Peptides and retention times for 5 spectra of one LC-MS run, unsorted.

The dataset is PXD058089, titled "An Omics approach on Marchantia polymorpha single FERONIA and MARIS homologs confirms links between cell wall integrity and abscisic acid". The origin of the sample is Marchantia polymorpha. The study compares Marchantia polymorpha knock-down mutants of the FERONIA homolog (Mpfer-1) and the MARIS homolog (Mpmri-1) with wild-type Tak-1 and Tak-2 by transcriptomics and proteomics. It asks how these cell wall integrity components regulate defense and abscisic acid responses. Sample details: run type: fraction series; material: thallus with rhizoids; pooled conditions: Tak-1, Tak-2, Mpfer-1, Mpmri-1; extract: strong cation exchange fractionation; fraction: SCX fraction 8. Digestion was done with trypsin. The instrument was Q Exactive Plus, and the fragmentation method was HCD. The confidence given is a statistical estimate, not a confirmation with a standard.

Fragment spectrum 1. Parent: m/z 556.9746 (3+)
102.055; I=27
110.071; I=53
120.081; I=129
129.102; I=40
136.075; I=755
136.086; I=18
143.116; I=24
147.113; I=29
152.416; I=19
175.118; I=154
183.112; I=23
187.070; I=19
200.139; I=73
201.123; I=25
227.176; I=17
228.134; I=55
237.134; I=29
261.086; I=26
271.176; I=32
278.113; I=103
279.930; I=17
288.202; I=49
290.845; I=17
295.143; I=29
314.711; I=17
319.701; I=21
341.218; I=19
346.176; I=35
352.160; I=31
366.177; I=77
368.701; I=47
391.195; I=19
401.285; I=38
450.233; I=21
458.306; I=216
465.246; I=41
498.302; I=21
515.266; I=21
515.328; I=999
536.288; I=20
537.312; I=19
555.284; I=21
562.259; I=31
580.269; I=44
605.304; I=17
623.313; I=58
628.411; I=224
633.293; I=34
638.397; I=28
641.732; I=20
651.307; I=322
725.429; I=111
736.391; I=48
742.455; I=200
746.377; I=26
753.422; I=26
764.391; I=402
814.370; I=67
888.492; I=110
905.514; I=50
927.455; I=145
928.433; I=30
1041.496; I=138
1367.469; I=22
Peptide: LDHVDALYNLGGLLR
ID confidence: 0.99
Peak assignments:
102.055; I=27 "n/a"
110.071; I=53 "immonium H"
120.081; I=129 "n/a"
129.102; I=40 "n/a"
136.075; I=755 "immonium Y"
136.086; I=18 "n/a"
143.116; I=24 "n/a"
147.113; I=29 "n/a"
152.416; I=19 "n/a"
175.118; I=154 "y1"
183.112; I=23 "n/a"
187.070; I=19 "int. DA"
200.139; I=73 "int. NL-CO"
201.123; I=25 "a2"
227.176; I=17 "int. LL"
228.134; I=55 "int. NL"
237.134; I=29 "int. HV"
261.086; I=26 "n/a"
271.176; I=32 "y2-NH3"
278.113; I=103 "int. YN"
279.930; I=17 "n/a"
288.202; I=49 "y2"
290.845; I=17 "n/a"
295.143; I=29 "n/a"
314.711; I=17 "y6(2+)"
319.701; I=21 "n/a"
341.218; I=19 "int. LGGL"
346.176; I=35 "n/a"
352.160; I=31 "int. DHV"
366.177; I=77 "b3"
368.701; I=47 "n/a"
391.195; I=19 "int. LYN"
401.285; I=38 "y3"
450.233; I=21 "n/a"
458.306; I=216 "y4"
465.246; I=41 "b4"
498.302; I=21 "y5-NH3"
515.266; I=21 "n/a"
515.328; I=999 "y5"
536.288; I=20 "n/a"
537.312; I=19 "n/a"
555.284; I=21 "n/a"
562.259; I=31 "b5-H2O"
580.269; I=44 "b5"
605.304; I=17 "n/a"
623.313; I=58 "a6"
628.411; I=224 "y6"
633.293; I=34 "b6-H2O"
638.397; I=28 "n/a"
641.732; I=20 "n/a"
651.307; I=322 "b6"
725.429; I=111 "y7-NH3"
736.391; I=48 "a7"
742.455; I=200 "y7"
746.377; I=26 "b7-H2O"
753.422; I=26 "n/a"
764.391; I=402 "b7"
814.370; I=67 "n/a"
888.492; I=110 "y8-NH3"
905.514; I=50 "y8"
927.455; I=145 "b8"
928.433; I=30 "n/a"
1041.496; I=138 "b9"
1367.469; I=22 "n/a"
RT (min): 87.9

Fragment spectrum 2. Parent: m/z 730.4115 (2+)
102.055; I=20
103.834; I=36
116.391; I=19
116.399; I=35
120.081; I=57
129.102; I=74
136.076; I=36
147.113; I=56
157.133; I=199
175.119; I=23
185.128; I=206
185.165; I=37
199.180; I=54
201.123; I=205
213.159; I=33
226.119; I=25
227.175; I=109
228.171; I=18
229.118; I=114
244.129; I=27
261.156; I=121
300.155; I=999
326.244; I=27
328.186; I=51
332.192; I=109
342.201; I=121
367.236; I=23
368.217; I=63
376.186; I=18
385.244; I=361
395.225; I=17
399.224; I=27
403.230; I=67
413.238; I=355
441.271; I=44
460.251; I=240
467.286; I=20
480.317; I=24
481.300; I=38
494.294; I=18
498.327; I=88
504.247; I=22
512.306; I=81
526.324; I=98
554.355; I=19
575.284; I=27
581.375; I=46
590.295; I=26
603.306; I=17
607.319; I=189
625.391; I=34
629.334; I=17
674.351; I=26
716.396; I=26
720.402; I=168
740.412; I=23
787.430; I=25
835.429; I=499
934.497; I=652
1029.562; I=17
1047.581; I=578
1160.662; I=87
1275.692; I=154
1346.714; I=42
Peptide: LADILVDLFGAANK
ID confidence: 0.99
Peak assignments:
102.055; I=20 "n/a"
103.834; I=36 "n/a"
116.391; I=19 "n/a"
116.399; I=35 "n/a"
120.081; I=57 "immonium F"
129.102; I=74 "y1-H2O"
136.076; I=36 "n/a"
147.113; I=56 "y1"
157.133; I=199 "a2"
175.119; I=23 "n/a"
185.128; I=206 "b2"
185.165; I=37 "int. LV-CO"
199.180; I=54 "int. IL-CO"
201.123; I=205 "int. DI-CO"
213.159; I=33 "int. LV"
226.119; I=25 "n/a"
227.175; I=109 "int. IL"
228.171; I=18 "n/a"
229.118; I=114 "int. DI"
244.129; I=27 "y2-NH3"
261.156; I=121 "y2"
300.155; I=999 "b3"
326.244; I=27 "int. ILV"
328.186; I=51 "int. LVD"
332.192; I=109 "y3"
342.201; I=121 "int. DIL"
367.236; I=23 "n/a"
368.217; I=63 "n/a"
376.186; I=18 "int. DLF"
385.244; I=361 "a4"
395.225; I=17 "b4-H2O"
399.224; I=27 "n/a"
403.230; I=67 "y4"
413.238; I=355 "b4"
441.271; I=44 "int. DILV"
460.251; I=240 "y5"
467.286; I=20 "n/a"
480.317; I=24 "n/a"
481.300; I=38 "n/a"
494.294; I=18 "n/a"
498.327; I=88 "a5"
504.247; I=22 "n/a"
512.306; I=81 "n/a"
526.324; I=98 "b5"
554.355; I=19 "n/a"
575.284; I=27 "n/a"
581.375; I=46 "n/a"
590.295; I=26 "y6-NH3"
603.306; I=17 "n/a"
607.319; I=189 "y6"
625.391; I=34 "b6"
629.334; I=17 "n/a"
674.351; I=26 "n/a"
716.396; I=26 "n/a"
720.402; I=168 "y7"
740.412; I=23 "b7"
787.430; I=25 "n/a"
835.429; I=499 "y8"
934.497; I=652 "y9"
1029.562; I=17 "y10-H2O"
1047.581; I=578 "y10"
1160.662; I=87 "y11"
1275.692; I=154 "y12"
1346.714; I=42 "n/a"
RT (min): 97.4

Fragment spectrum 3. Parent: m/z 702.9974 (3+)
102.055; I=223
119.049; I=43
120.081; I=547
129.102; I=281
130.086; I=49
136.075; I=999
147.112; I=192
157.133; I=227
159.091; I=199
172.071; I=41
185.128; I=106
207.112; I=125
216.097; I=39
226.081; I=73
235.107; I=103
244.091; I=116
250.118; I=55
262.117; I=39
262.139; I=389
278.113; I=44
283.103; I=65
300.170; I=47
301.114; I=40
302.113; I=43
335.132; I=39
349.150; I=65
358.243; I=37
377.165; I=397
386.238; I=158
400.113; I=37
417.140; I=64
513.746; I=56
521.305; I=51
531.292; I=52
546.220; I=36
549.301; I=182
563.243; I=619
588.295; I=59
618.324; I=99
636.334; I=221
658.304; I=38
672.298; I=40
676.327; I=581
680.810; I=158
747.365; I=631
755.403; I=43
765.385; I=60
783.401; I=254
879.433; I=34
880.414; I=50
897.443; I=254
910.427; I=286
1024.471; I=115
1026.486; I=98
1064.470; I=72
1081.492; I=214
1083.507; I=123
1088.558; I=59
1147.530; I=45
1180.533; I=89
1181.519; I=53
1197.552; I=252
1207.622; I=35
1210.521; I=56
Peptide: KGSIYSFNEGNYALWDDK
ID confidence: 0.99
Peak assignments:
102.055; I=223 "immonium E"
119.049; I=43 "n/a"
120.081; I=547 "immonium F"
129.102; I=281 "y1-H2O"
130.086; I=49 "y1-NH3"
136.075; I=999 "immonium Y"
147.112; I=192 "y1"
157.133; I=227 "int. AL-CO"
159.091; I=199 "immonium W"
172.071; I=41 "int. GN"
185.128; I=106 "int. AL"
207.112; I=125 "int. SF-CO"
216.097; I=39 "int. NE-CO"
226.081; I=73 "int. NE-H2O"
235.107; I=103 "int. SF"
244.091; I=116 "int. NE"
250.118; I=55 "int. NY-CO"
262.117; I=39 "int. FN"
262.139; I=389 "y2"
278.113; I=44 "int. NY"
283.103; I=65 "int. NEG-H2O"
300.170; I=47 "int. LW"
301.114; I=40 "int. NEG"
302.113; I=43 "int. WD"
335.132; I=39 "int. GNY"
349.150; I=65 "int. SFN"
358.243; I=37 "a4"
377.165; I=397 "y3"
386.238; I=158 "b4"
400.113; I=37 "n/a"
417.140; I=64 "int. WDD"
513.746; I=56 "b9(2+)"
521.305; I=51 "a5"
531.292; I=52 "b5-H2O"
546.220; I=36 "y4-NH3"
549.301; I=182 "b5"
563.243; I=619 "y4"
588.295; I=59 "n/a"
618.324; I=99 "b6-H2O"
636.334; I=221 "b6"
658.304; I=38 "n/a"
672.298; I=40 "b12-NH3(2+)"
676.327; I=581 "y5"
680.810; I=158 "b12(2+)"
747.365; I=631 "y6"
755.403; I=43 "a7"
765.385; I=60 "b7-H2O"
783.401; I=254 "b7"
879.433; I=34 "b8-H2O"
880.414; I=50 "b8-NH3"
897.443; I=254 "b8"
910.427; I=286 "y7"
1024.471; I=115 "y8"
1026.486; I=98 "b9"
1064.470; I=72 "y9-NH3"
1081.492; I=214 "y9"
1083.507; I=123 "b10"
1088.558; I=59 "n/a"
1147.530; I=45 "n/a"
1180.533; I=89 "b11-NH3"
1181.519; I=53 "n/a"
1197.552; I=252 "b11"
1207.622; I=35 "n/a"
1210.521; I=56 "n/a"
RT (min): 79.8

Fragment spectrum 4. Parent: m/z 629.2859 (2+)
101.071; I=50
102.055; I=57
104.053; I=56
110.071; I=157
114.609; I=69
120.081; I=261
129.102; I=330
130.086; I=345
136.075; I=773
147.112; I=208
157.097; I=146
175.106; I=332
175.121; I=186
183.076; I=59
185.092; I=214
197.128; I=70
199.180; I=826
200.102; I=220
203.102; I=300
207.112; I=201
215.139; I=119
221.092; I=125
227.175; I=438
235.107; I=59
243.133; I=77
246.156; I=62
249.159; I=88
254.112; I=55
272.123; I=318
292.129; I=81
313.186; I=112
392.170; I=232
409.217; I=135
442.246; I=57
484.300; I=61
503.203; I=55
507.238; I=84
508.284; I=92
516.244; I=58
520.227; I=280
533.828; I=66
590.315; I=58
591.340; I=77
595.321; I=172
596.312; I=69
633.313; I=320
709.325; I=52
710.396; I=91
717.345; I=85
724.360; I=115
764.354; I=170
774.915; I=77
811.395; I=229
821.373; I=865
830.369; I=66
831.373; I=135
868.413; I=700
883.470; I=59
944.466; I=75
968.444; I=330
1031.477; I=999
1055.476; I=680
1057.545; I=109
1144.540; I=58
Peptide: TTSFGMLQGC(+57.02)R
ID confidence: 0.90
Peak assignments:
101.071; I=50 "immonium Q"
102.055; I=57 "n/a"
104.053; I=56 "immonium M"
110.071; I=157 "n/a"
114.609; I=69 "n/a"
120.081; I=261 "immonium F"
129.102; I=330 "n/a"
130.086; I=345 "n/a"
136.075; I=773 "n/a"
147.112; I=208 "n/a"
157.097; I=146 "n/a"
175.106; I=332 "a2"
175.121; I=186 "y1"
183.076; I=59 "n/a"
185.092; I=214 "b2-H2O"
197.128; I=70 "n/a"
199.180; I=826 "n/a"
200.102; I=220 "n/a"
203.102; I=300 "b2"
207.112; I=201 "n/a"
215.139; I=119 "n/a"
221.092; I=125 "n/a"
227.175; I=438 "n/a"
235.107; I=59 "n/a"
243.133; I=77 "n/a"
246.156; I=62 "n/a"
249.159; I=88 "n/a"
254.112; I=55 "n/a"
272.123; I=318 "b3-H2O"
292.129; I=81 "int. SFG"
313.186; I=112 "n/a"
392.170; I=232 "y3"
409.217; I=135 "n/a"
442.246; I=57 "n/a"
484.300; I=61 "n/a"
503.203; I=55 "y4-NH3"
507.238; I=84 "n/a"
508.284; I=92 "n/a"
516.244; I=58 "n/a"
520.227; I=280 "y4"
533.828; I=66 "n/a"
590.315; I=58 "n/a"
591.340; I=77 "n/a"
595.321; I=172 "n/a"
596.312; I=69 "n/a"
633.313; I=320 "y5"
709.325; I=52 "n/a"
710.396; I=91 "n/a"
717.345; I=85 "n/a"
724.360; I=115 "n/a"
764.354; I=170 "y6"
774.915; I=77 "n/a"
811.395; I=229 "n/a"
821.373; I=865 "y7"
830.369; I=66 "n/a"
831.373; I=135 "n/a"
868.413; I=700 "n/a"
883.470; I=59 "n/a"
944.466; I=75 "n/a"
968.444; I=330 "y8"
1031.477; I=999 "n/a"
1055.476; I=680 "y9"
1057.545; I=109 "n/a"
1144.540; I=58 "n/a"
RT (min): 59.4

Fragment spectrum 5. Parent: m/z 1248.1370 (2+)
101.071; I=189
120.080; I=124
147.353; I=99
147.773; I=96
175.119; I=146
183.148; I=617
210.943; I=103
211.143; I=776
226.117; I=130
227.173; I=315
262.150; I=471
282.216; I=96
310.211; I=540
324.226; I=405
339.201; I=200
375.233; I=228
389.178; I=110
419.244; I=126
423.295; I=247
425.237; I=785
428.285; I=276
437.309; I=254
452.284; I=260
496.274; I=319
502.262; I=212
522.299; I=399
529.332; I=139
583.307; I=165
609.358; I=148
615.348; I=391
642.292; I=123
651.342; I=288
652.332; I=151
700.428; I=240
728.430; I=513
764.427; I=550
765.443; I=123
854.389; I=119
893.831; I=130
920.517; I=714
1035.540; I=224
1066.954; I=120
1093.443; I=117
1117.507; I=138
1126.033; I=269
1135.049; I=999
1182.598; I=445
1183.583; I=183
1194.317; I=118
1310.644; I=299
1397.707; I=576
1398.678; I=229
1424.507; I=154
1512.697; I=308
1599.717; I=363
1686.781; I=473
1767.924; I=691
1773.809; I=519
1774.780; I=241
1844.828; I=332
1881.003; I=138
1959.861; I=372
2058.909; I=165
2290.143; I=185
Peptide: LLPIVDASSSDSGAFDGVLEFLSR
ID confidence: 0.99
Peak assignments:
101.071; I=189 "n/a"
120.080; I=124 "immonium F"
147.353; I=99 "n/a"
147.773; I=96 "n/a"
175.119; I=146 "y1"
183.148; I=617 "int. LP-CO"
210.943; I=103 "n/a"
211.143; I=776 "int. LP"
226.117; I=130 "n/a"
227.173; I=315 "b2"
262.150; I=471 "y2"
282.216; I=96 "n/a"
310.211; I=540 "int. PIV"
324.226; I=405 "b3"
339.201; I=200 "n/a"
375.233; I=228 "y3"
389.178; I=110 "n/a"
419.244; I=126 "n/a"
423.295; I=247 "int. LPIV"
425.237; I=785 "int. PIVD"
428.285; I=276 "n/a"
437.309; I=254 "b4"
452.284; I=260 "n/a"
496.274; I=319 "int. PIVDA"
502.262; I=212 "n/a"
522.299; I=399 "y4"
529.332; I=139 "n/a"
583.307; I=165 "int. PIVDAS"
609.358; I=148 "n/a"
615.348; I=391 "n/a"
642.292; I=123 "n/a"
651.342; I=288 "y5"
652.332; I=151 "n/a"
700.428; I=240 "n/a"
728.430; I=513 "n/a"
764.427; I=550 "y6"
765.443; I=123 "n/a"
854.389; I=119 "n/a"
893.831; I=130 "n/a"
920.517; I=714 "y8"
1035.540; I=224 "y9"
1066.954; I=120 "n/a"
1093.443; I=117 "n/a"
1117.507; I=138 "n/a"
1126.033; I=269 "y22-H2O(2+)"
1135.049; I=999 "y22(2+)"
1182.598; I=445 "y10"
1183.583; I=183 "n/a"
1194.317; I=118 "n/a"
1310.644; I=299 "y12"
1397.707; I=576 "y13"
1398.678; I=229 "n/a"
1424.507; I=154 "n/a"
1512.697; I=308 "y14"
1599.717; I=363 "n/a"
1686.781; I=473 "y16"
1767.924; I=691 "n/a"
1773.809; I=519 "y17"
1774.780; I=241 "n/a"
1844.828; I=332 "y18"
1881.003; I=138 "n/a"
1959.861; I=372 "y19"
2058.909; I=165 "n/a"
2290.143; I=185 "n/a"
RT (min): 99.9